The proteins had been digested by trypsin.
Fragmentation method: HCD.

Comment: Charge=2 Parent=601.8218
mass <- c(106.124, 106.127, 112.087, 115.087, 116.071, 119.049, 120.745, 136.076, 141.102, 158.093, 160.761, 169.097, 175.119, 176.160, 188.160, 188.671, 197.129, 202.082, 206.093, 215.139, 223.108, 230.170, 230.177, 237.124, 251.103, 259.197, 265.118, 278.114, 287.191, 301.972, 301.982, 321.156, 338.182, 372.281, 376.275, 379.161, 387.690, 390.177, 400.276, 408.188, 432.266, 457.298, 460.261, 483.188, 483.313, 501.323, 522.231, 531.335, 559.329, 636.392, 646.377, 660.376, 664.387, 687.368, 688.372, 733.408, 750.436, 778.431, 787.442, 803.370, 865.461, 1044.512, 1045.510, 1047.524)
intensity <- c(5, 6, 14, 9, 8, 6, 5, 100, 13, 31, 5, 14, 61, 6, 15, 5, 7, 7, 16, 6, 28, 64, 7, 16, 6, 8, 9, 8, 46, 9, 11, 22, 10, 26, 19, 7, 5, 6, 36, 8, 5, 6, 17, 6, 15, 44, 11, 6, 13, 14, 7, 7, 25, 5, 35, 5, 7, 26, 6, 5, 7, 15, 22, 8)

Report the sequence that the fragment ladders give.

Since the precursor at m/z 601.8218 has charge 2+, its neutral mass is 1201.629 Da.

The y ions, taken from the C-terminus, build up from water plus a proton (19.018):
y1 175.119: +156.101 = R
y2 338.182: +163.063 = Y
y ion 803.370: +465.188 = a gap (residues unknown)
Gap from the last y ion to MH+: 399.27 = perhaps A + V, or G + L/I, after taking off the terminal +229.16 (order unknown)

b ladder, read from the N-terminal end, beginning with a proton (1.007):
b1 287.191: +286.184 = G with the terminal +229.16
b2 400.276: +113.085 = L/I
b3 501.323: +101.047 = T
b4 664.387: +163.064 = Y
b5 778.431: +114.044 = N
b6 865.461: +87.030 = S
MH+ - H2O - last b ion: 319.16 = perhaps R + Y (order unknown)

The peptide assignment is [TMT6plex]-GITYNSYR, for which the calculated mass is 1201.629 Da. The masses do not tell L from I, so that choice is not read from the ladders.

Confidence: very high, 99%
Fragment matches: 175.119 y(1), 338.182 y(2), 803.370 y(6), 287.191 b(1), 400.276 b(2), 501.323 b(3), 664.387 b(4), 778.431 b(5), 865.461 b(6), 158.093 y(1)-NH3, 321.156 y(2)-NH3, 408.188 y(3)-NH3, 522.231 y(4)-NH3, 483.313 b(3)-H2O, 646.377 b(4)-H2O, 259.197 a(1), 372.281 a(2), 636.392 a(4), 750.436 a(5), 197.129 internal IT-H2O, 202.082 internal NS, 215.139 internal IT, 223.108 internal SY-CO, 237.124 internal TY-CO, 251.103 internal SY, 265.118 internal TY, 278.114 internal YN, 379.161 internal TYN, 112.087 immonium R-NH3, 136.076 immonium Y, 230.170 tag ion